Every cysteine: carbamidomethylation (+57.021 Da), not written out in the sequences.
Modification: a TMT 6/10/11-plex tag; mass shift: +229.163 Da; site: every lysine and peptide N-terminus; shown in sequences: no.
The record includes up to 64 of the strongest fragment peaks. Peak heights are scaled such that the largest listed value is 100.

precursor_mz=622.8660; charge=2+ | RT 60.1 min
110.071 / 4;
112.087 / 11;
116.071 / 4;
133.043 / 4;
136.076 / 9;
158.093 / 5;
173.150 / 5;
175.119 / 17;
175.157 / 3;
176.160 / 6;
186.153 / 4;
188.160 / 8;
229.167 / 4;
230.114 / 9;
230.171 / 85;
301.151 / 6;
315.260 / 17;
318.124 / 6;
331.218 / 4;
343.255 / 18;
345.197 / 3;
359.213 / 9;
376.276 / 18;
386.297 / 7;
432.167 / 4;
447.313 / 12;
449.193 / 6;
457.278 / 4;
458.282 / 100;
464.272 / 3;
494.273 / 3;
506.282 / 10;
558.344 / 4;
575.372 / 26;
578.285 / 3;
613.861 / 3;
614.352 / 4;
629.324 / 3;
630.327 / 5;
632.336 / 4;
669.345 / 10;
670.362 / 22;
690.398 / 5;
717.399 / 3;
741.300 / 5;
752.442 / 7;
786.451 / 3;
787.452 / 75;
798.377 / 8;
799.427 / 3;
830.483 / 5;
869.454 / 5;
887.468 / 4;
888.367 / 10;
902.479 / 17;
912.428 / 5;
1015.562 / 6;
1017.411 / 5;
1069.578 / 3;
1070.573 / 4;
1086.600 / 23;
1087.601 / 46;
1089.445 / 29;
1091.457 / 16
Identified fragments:
y1: 376.28
y2: 447.31
y3: 575.37
y4: 690.40
y5: 787.45
y6: 902.48
b1: 343.26
b2: 458.28
b4: 670.36
b6: 869.45
y3-17: 558.34
a1: 315.26
precursor-18^2: 613.86
precursor-17^2: 614.35
whole tag: 230.17
Putative peptide: LDPDQAK
Reliability: high, 99%
Mass error: -0.3 ppm
Matched intensity: 53%
Bonds covered: 6 of 6
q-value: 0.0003
From protein: Phasin family protein (Synpcc7942_2355, Q31KN4)
Position in protein: 38-44
Precursor neutral mass: 1243.717 Da
Residues the ladder does not order: none
Probably co-isolated: EFYENCR (2+, m/z 623.79): y1 175.12, y3 449.19, b2 506.28, b3 669.35, y5 741.30, b4 798.38, y6 888.37, b5 912.43

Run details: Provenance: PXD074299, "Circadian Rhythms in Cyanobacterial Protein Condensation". The sample comes from Synechococcus elongatus PCC 7942 = FACHB-805. The sample: strain: PCC 7942; time: dawn; extract: insoluble pellet fraction. The protein sample was treated with trypsin for digestion. Note that the data were acquired on Orbitrap Fusion Lumos with HCD fragmentation.